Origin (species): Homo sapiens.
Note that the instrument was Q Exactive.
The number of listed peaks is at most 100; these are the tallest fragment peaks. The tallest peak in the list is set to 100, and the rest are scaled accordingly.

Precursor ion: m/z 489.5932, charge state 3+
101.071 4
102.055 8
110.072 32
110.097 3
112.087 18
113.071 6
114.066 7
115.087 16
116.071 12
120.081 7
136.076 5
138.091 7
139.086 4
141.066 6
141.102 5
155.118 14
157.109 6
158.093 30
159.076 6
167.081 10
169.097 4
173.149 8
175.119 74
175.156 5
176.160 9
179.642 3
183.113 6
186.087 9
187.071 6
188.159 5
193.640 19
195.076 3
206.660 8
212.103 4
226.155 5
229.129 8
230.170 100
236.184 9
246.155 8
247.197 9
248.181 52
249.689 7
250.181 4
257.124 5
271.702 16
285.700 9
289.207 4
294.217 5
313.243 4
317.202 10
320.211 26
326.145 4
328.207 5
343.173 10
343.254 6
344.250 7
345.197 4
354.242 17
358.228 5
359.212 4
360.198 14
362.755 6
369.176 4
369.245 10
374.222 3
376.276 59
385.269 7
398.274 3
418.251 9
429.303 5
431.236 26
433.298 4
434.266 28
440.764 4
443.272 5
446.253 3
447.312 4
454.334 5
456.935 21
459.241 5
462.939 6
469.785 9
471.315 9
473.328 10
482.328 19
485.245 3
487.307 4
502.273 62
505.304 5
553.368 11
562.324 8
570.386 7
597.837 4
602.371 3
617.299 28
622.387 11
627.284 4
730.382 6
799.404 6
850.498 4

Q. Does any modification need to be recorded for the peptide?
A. Yes. Modification(s): a TMT 6/10/11-plex tag on the N-terminus and phosphorylation on S4.

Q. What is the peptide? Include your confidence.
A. (+229.16)-RIAS(+79.97)LDAANAR
Match confidence: almost certain, 99%

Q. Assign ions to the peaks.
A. 112.087 immonium R-NH3; 157.109 y1-H2O; 158.093 y1-NH3; 175.119 y1; 193.640 b1²⁺; 229.129 y2-NH3; 230.170 intact tag; 246.155 y2; 250.181 b2²⁺; 257.124 int. AAN; 285.700 b3²⁺; 320.211 b4-H3PO4²⁺; 343.173 y3-NH3; 360.198 y3; 431.236 y4; 434.266 b6-H3PO4²⁺; 456.935 precursor-H3PO4³⁺; 469.785 b7-H3PO4²⁺; 482.328 b2-NH3; 485.245 y5-NH3; 502.273 y5; 505.304 b8-H3PO4²⁺; 553.368 b3-NH3; 562.324 b9-H3PO4²⁺; 570.386 b3; 597.837 b10-H3PO4²⁺; 617.299 y6; 730.382 y7; 799.404 y8-H3PO4

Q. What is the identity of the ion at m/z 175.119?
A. Peak m/z 175.119 -> y1: the last residue (R), charge 1+.